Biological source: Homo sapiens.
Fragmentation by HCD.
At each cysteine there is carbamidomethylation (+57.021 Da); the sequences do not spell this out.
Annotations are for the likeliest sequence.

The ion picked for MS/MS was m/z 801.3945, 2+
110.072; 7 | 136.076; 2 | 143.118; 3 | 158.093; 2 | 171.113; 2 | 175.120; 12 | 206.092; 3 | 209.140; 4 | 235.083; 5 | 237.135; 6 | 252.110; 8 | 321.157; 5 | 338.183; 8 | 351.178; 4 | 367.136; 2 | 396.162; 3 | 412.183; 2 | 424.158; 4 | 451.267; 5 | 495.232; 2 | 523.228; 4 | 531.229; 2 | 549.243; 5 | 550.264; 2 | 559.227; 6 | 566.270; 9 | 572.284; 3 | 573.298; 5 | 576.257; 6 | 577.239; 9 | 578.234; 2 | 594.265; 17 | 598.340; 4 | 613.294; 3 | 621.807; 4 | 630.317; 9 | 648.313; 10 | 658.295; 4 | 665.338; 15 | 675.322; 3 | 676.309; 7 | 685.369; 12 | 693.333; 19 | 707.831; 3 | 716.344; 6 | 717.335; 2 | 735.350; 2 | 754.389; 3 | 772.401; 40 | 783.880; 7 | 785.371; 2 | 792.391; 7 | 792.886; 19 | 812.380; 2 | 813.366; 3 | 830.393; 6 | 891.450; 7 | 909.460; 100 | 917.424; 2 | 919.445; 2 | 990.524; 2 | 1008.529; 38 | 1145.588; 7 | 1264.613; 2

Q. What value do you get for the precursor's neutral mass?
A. Subtract 1.00728 from the m/z and multiply the result by 2: 1600.774 Da.

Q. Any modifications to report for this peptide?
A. Negative.

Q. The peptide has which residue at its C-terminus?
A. Arginine, R.

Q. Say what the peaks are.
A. imm H 110.072, imm Y 136.076, a2 143.118, y1-NH3 158.093, b2 171.113, y1 175.120, int HV-CO 209.140, int HV 237.135, int NH 252.110, y2-NH3 321.157, y2 338.183, int NHV 351.178, int DNH 367.136, int GDNH 424.158, y3 451.267, a6 566.270, y9^2 573.298, b6-NH3 577.239, b6 594.265, y4 598.340, y10-NH3^2 621.807, y10^2 630.317, a7 665.338, b7-H2O 675.322, b7-NH3 676.309, y5 685.369, b7 693.333, y12-NH3^2 707.831, y12^2 716.344, y6-H2O 754.389, y6 772.401, precursor-H2O^2 792.391, precursor-NH3^2 792.886, b8-H2O 812.380, b8-NH3 813.366, b8 830.393, y7-H2O 891.450, y7 909.460, b9 917.424, y8-H2O 990.524, y8 1008.529, y9 1145.588, b12 1264.613

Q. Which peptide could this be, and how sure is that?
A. GLGDNHVHSSFIYR - 99%